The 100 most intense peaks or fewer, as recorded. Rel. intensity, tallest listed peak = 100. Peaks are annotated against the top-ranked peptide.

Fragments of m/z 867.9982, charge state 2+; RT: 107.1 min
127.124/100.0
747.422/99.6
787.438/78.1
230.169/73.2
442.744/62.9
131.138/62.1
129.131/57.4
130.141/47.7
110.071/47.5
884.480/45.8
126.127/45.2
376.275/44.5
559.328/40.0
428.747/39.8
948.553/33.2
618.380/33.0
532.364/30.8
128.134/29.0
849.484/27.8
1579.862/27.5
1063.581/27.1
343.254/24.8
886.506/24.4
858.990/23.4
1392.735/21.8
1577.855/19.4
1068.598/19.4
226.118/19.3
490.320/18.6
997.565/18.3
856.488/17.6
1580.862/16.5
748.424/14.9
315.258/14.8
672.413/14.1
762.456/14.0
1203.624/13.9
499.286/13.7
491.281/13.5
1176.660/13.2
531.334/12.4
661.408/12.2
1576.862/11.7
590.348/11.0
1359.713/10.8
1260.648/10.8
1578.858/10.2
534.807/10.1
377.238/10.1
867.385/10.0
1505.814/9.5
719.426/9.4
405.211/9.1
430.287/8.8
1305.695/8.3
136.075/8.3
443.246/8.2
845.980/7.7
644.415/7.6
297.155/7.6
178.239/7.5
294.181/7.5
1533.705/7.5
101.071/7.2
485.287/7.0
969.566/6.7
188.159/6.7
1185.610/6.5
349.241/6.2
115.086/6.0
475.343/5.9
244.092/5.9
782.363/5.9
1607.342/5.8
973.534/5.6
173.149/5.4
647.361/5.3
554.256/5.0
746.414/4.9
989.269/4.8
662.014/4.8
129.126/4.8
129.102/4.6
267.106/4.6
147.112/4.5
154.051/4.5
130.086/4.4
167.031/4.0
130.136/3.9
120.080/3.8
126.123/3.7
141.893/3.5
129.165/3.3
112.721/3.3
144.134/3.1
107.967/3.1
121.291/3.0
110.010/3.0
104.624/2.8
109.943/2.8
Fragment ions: 376.275: y1; 475.343: y2; 532.364: y3; 661.408: y4; 762.456: y5; 849.484: y6; 948.553: y7; 1063.581: y8; 1176.660: y9; 1305.695: y10; 1392.735: y11; 343.254: b1; 430.287: b2; 559.328: b3; 672.413: b4; 787.438: b5; 886.506: b6; 973.534: b7; 1203.624: b9; 1260.648: b10; 1359.713: b11; 1185.610: b9-H2O; 315.258: a1; 531.334: a3; 644.415: a4; 858.990: precursor-H2O++; 230.169: tag ion; 126.123: reporter; 126.127: reporter; 127.124: reporter; 128.134: reporter; 129.126: reporter; 129.131: reporter; 130.136: reporter; 130.141: reporter; 131.138: reporter
Top candidate: [+229.1629]-LSEIDVSTEGVK[+229.1629]
Certainty: confident, 99%
Mods: a TMT 6/10/11-plex tag on the N-terminus and a TMT 6/10/11-plex tag on K12 | Formula: C70[13C]8H133N15[15N]2O26 | Calculated mass: 1733.9817 Da | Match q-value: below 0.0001 | Protein match: EF-hand domain-containing protein (EFHD2, A0ABI8AK86) | Protein positions: 178-189 | Neutral mass: 1733.982 Da | Order not shown by the fragments: none

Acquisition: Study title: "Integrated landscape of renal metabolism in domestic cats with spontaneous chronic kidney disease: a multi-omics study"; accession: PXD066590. Sample: Felis catus. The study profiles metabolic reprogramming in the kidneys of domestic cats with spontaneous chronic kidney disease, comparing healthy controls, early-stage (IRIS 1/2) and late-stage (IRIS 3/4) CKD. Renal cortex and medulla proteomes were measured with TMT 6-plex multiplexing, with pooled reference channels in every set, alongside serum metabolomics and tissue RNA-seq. Proteolysis: trypsin. The mass spectrometer was Orbitrap Fusion Lumos.